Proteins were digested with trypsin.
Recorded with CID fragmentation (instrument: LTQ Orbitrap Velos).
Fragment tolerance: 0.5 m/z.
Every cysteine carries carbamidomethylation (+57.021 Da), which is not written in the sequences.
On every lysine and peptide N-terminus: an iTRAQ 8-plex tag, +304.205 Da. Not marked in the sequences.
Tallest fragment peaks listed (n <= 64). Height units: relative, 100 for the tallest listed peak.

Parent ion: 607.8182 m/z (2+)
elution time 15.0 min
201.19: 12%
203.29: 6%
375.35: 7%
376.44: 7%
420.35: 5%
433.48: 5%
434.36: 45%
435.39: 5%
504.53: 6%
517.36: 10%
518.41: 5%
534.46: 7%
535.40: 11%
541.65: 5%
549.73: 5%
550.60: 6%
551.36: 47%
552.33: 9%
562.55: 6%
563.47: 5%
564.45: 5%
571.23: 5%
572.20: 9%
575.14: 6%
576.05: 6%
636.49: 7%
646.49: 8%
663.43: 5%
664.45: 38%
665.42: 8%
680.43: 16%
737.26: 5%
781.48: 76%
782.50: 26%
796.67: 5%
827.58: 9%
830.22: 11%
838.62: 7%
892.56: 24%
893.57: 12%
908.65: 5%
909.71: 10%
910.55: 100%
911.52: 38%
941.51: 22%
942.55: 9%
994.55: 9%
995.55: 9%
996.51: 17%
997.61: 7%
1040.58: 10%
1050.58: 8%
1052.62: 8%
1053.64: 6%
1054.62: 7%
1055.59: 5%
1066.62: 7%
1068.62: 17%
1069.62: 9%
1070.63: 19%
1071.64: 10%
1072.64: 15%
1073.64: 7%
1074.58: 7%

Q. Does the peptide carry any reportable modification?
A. Negative.

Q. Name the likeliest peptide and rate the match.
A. ETEYNVR, probability 0.99

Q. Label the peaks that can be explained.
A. 434.36 [b1] | 435.39 [b1 isotope] | 517.36 [b2-18] | 535.40 [b2] | 551.36 [y4] | 552.33 [y4 isotope] | 636.49 [a3] | 646.49 [b3-18] | 663.43 [y5-17] | 664.45 [b3] | 665.42 [b3 isotope] | 680.43 [y5] | 781.48 [y6] | 782.50 [y6 isotope] | 827.58 [b4] | 941.51 [b5] | 942.55 [b5 isotope] | 1040.58 [b6]

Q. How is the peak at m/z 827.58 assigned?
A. Ion b4 is the peak at m/z 827.58: the first 4 residues (ETEY), charge 1+.

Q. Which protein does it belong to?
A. Arginase-1 (Arg1, P07824, Rattus norvegicus), residues 42 to 48.

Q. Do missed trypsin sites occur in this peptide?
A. None.